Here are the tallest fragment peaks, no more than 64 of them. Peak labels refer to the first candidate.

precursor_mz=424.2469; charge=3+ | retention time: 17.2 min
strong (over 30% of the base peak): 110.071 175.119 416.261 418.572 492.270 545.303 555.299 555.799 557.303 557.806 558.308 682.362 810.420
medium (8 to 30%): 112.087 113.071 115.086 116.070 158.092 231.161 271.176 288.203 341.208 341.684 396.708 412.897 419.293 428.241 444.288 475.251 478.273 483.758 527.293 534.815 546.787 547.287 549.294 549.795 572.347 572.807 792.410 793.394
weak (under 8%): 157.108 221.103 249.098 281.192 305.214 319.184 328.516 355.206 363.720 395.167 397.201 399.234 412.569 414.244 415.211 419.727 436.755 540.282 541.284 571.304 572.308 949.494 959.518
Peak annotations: y1 = 175.12, y2 = 288.20, y3 = 416.26, y4 = 545.30, y5 = 682.36, y5^2 = 341.68, y6 = 810.42, b1^2 = 231.16, b3^2 = 363.72, b4^2 = 428.24, b5^2 = 492.27, y1-H2O = 157.11, y1-NH3 = 158.09, y2-NH3 = 271.18, y3-NH3 = 399.23, y4-H2O = 527.29, y6-H2O = 792.41, y6-NH3 = 793.39, y6-H2O^2 = 396.71, y6-NH3^2 = 397.20, b2-NH3 = 572.35, b3-NH3^2 = 355.21, b4-NH3^2 = 419.73, b5-NH3^2 = 483.76, p-NH3^3 = 418.57, QHE internal = 395.17, immonium H = 110.07, immonium R-NH3 = 112.09, intact tag = 305.21
Best hit: [TMTpro]-RQHEQLR
Posterior probability: 99%
Also possible: none found
Precursor error: -3.0 ppm
Intensity explained: 53%
Cleavages seen: 6 of 6
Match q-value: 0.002
Protein: Cytoplasmic dynein 1 heavy chain 1 (DYNC1H1, Q14204)
Organism: Homo sapiens

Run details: Taxon: Homo sapiens. The digest was prepared with trypsin. Mass spectrometer: Orbitrap Exploris 480. Fragmentation method: HCD.